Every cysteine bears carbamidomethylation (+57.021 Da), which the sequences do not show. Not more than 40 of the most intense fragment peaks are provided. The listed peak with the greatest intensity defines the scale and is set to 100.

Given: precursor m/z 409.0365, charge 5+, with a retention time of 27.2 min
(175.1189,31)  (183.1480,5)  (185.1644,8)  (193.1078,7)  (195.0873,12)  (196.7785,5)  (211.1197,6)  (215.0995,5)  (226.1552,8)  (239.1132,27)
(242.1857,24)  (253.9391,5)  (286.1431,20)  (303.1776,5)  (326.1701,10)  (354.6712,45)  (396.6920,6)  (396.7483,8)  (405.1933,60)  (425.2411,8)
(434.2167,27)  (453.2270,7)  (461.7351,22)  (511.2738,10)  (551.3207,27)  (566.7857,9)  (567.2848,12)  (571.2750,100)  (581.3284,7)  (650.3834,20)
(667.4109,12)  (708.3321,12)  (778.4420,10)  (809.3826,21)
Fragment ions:
| m/z | ion |
|---|---|
| 571.2750 | y4 |
| 405.1933 | y6²⁺ |
| 354.6712 | y5²⁺ |
| 175.1189 | y1 |
| 434.2167 | y3 |
| 551.3207 | internal PKPID |
| 239.1132 | internal TH |
| 242.1857 | b2 |
| 461.7351 | y7²⁺ |
| 809.3826 | y6 |
| 286.1431 | y4²⁺ |
| 650.3834 | internal PKPIDV |
| 708.3321 | y5 |
| 567.2848 | y9-NH3²⁺ 13C |
| 326.1701 | internal PID |
| 511.2738 | y8²⁺ |
| 566.7857 | y9-NH3²⁺ |
| 425.2411 | internal PIDV |
| 226.1552 | internal KP |
| 396.7483 | b7²⁺ |
| 453.2270 | y7-NH3²⁺ |
| 211.1197 | internal TH-CO |
| 303.1776 | y2 |
Sequence: LKPKPIDVQVITHHMQR with an M+1 precursor
Certainty: 0.90
Alternatives: none
Modifications: none; Chemical formula: C91H154N28O23S; Bond coverage: 10 of 16; Protein match: Actin-related protein 3 (ACTR3, P61158); Precursor neutral mass: 2040.146 Da (M+1 peak); Stretches of unproven order: L1-K2, P3-D7, V8-Q9

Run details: Sample origin: Homo sapiens. The sample: clinical group: rheumatoid arthritis; material: CD19+ B cells; treatment: tocilizumab; time: 4 months; method: LC-MS/MS Q Exactive. Proteins were cut into peptides with trypsin. Peptide fragmentation: HCD.